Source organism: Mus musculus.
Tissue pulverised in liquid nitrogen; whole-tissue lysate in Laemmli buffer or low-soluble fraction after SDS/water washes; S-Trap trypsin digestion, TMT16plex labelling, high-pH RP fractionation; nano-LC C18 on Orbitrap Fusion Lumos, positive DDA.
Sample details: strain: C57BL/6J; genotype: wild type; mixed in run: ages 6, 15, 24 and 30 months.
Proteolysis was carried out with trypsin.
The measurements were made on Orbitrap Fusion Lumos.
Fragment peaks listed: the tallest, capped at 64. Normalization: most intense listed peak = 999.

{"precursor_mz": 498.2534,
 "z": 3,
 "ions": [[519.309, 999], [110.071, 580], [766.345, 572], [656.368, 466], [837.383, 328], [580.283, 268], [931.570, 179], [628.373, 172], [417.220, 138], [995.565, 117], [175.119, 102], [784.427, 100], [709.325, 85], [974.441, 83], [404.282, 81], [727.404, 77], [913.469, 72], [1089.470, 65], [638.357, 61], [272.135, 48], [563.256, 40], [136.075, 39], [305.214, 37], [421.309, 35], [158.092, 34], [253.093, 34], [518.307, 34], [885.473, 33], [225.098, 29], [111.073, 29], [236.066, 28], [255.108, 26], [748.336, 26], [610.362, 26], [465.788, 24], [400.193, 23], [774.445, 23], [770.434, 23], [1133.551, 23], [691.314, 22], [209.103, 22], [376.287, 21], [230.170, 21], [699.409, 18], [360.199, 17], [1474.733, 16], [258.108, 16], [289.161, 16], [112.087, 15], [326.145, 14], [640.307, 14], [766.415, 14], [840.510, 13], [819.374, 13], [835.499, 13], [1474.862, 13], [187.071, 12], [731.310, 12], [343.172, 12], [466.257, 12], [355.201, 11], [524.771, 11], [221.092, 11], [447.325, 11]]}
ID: (tmtpro)-VDHAGEYGANR
Match confidence: confident, 99%
PTMs: a TMTpro tag on the N-terminus; Calculated mass: 1491.7391 Da; Precursor mass error: -0.5 ppm; Bonds covered: 10 of 10; Residues whose order the peaks leave open: none
Ions assigned: 110.071 [imm. H], 111.073 [imm. H 13C], 112.087 [imm. R-NH3], 136.075 [imm. Y], 158.092 [y1-NH3+], 175.119 [y1+], 187.071 [internal-GE], 209.103 [internal-HA], 221.092 [internal-YG], 225.098 [internal-DH-CO], 253.093 [internal-DH], 258.108 [internal-AGE], 272.135 [y2-NH3+], 289.161 [y2+], 305.214 [cleaved tag], 343.172 [y3-NH3+], 355.201 [b4-H2O++], 360.199 [y3+], 376.287 [a1+], 400.193 [y4-NH3+], 404.282 [b1+], 417.220 [y4+], 519.309 [b2+], 563.256 [y5-NH3+], 580.283 [y5+], 628.373 [a3+], 638.357 [b3-H2O+], 656.368 [b3+], 691.314 [y6-H2O+], 699.409 [a4+], 709.325 [y6+], 727.404 [b4+], 748.336 [y7-H2O+], 766.345 [y7+], 766.415 [b5-H2O+], 784.427 [b5+], 819.374 [y8-H2O+], 837.383 [y8+], 885.473 [a6+], 913.469 [b6+], 974.441 [y9+], 1089.470 [y10+], 1133.551 [b8+]